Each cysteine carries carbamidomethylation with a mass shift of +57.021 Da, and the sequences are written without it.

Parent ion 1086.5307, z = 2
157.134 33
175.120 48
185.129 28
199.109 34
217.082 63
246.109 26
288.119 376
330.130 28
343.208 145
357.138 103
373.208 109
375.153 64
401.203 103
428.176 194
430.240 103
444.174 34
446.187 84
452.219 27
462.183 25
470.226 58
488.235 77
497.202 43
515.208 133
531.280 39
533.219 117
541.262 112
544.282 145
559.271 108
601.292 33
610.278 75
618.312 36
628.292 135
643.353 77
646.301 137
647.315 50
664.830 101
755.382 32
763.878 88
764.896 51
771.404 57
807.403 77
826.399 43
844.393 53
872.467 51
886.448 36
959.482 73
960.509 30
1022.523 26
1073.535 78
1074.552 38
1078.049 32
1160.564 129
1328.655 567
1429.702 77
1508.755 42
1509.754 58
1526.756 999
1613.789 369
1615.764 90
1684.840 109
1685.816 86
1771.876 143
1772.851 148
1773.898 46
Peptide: TDAISASPTPASNSTQVNSPAR - 0.99
Modifications: none | Elemental formula: C88H146N28O36 | Calculated monoisotopic mass: 2171.0455 Da | Precursor mass error: +0.6 ppm | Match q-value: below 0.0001
Peak identities:
- 157.134: internal AI-CO
- 175.120: y1
- 185.129: internal AI
- 199.109: internal PT
- 217.082: b2
- 246.109: internal SAS
- 288.119: b3
- 343.208: y3
- 373.208: a4
- 401.203: b4
- 430.240: y4
- 470.226: b5-H2O
- 488.235: b5
- 531.280: a6
- 541.262: b6-H2O
- 544.282: y5
- 559.271: b6
- 618.312: a7
- 628.292: b7-H2O
- 643.353: y6
- 646.301: b7
- 664.830: y13++
- 763.878: y15++
- 771.404: y7
- 807.403: y16++
- 826.399: b9-H2O
- 844.393: b9
- 872.467: y8
- 959.482: y9
- 1073.535: y10
- 1160.564: y11
- 1328.655: y13
- 1429.702: y14
- 1508.755: y15-H2O
- 1509.754: y15-H2O M+1
- 1526.756: y15
- 1613.789: y16
- 1684.840: y17
- 1771.876: y18

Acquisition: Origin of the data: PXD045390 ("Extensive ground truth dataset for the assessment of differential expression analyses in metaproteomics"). Proteins were cut into peptides with trypsin. For these measurements the instrument was Orbitrap Exploris 480 and fragmentation was done by HCD.